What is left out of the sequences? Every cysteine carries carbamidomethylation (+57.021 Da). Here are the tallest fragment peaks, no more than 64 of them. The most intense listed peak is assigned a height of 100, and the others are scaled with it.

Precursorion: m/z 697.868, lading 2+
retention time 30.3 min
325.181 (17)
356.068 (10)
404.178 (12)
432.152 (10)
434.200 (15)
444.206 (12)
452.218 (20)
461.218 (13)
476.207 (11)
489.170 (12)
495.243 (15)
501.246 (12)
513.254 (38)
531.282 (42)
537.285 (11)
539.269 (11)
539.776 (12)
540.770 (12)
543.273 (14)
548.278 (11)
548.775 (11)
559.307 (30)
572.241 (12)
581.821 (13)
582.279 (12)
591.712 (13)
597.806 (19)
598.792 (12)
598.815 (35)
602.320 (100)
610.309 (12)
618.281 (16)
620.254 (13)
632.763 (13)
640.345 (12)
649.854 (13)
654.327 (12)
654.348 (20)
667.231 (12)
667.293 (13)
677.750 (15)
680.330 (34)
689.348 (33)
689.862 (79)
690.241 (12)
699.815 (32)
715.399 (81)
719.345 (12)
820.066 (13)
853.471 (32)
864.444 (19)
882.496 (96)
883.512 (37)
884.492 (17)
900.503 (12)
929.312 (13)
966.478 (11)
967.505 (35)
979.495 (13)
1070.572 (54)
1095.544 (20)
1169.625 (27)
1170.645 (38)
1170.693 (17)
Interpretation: SLVENHLAGLEGR (secure)
Modified residues: none
Chemical formula: C59H99N19O20
Theoretical neutral mass: 1393.7314 Da
Backbone bonds with an ion: 7 of 12
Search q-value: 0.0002
Residues the ladder does not order: E4-N5, G9-R13
What each peak is: y5 = 531.282, y10-H2O++ = 539.269, b5 = 543.273, y10++ = 548.278, y10++ M+1 = 548.775, y11++ = 597.806, y6 = 602.320, y12++ = 654.348, b6 = 680.330, parent-NH3++ = 689.348, y7 = 715.399, b8 = 864.444, y10 = 1095.544

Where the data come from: Conditions of this sample: organism: Macaca fascicularis; material: sperm. The sample was digested using trypsin. Recorded on timsTOF Pro.